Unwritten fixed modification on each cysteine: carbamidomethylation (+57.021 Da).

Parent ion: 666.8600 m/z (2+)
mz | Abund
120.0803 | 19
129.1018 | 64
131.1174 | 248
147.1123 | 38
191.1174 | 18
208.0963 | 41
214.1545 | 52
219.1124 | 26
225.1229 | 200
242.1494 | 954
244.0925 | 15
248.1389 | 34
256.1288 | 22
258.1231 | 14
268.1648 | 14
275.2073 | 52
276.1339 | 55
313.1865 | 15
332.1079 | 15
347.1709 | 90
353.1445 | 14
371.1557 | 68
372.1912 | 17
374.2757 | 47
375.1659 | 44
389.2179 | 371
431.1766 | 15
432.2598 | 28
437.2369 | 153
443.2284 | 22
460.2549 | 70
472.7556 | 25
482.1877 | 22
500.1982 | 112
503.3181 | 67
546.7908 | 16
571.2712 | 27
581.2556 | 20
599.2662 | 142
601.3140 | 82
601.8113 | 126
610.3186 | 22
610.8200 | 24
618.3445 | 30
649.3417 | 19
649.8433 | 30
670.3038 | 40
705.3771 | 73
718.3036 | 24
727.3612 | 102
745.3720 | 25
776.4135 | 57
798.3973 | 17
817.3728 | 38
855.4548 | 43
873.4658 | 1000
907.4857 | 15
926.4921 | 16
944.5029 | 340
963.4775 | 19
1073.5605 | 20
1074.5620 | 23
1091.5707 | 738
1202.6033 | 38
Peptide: IQFAPASDEVKK
Match confidence: firm, 99%
Theoretical neutral mass: 1331.7085 Da; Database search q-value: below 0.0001; Observed mass: 1331.705 Da; Order taken from the database: none
Ions assigned:
- F immonium, 120.0803
- y1-18, 129.1018
- y1, 147.1123
- int FA-28, 191.1174
- a2, 214.1545
- int FA, 219.1124
- b2-17, 225.1229
- b2, 242.1494
- int QF-28, 248.1389
- int PAS, 256.1288
- y2, 275.2073
- int QF, 276.1339
- int SDE, 332.1079
- int QFA, 347.1709
- int PASD, 371.1557
- b3-17, 372.1912
- y3, 374.2757
- b3, 389.2179
- int SDEV, 431.1766
- a4, 432.2598
- y8^2, 437.2369
- b4-17, 443.2284
- b4, 460.2549
- y9^2, 472.7556
- int PASDE, 500.1982
- y4, 503.3181
- int PASDEV, 599.2662
- y5-17, 601.3140
- y11-17^2, 601.8113
- y11^2, 610.3186
- y11^2+i, 610.8200
- y5, 618.3445
- y6, 705.3771
- y7, 776.4135
- y8-18, 855.4548
- y8, 873.4658
- y9-18, 926.4921
- y9, 944.5029
- y10-18, 1073.5605
- y10-18+i, 1074.5620
- y10, 1091.5707
- y11-17, 1202.6033

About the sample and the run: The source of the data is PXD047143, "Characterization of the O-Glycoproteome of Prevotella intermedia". Organism(s): Prevotella intermedia ATCC 25611 = DSM 20706. Conditions of this sample: strain: ATCC 25611. Digestion protease: trypsin. The instrument used was Orbitrap Fusion Lumos.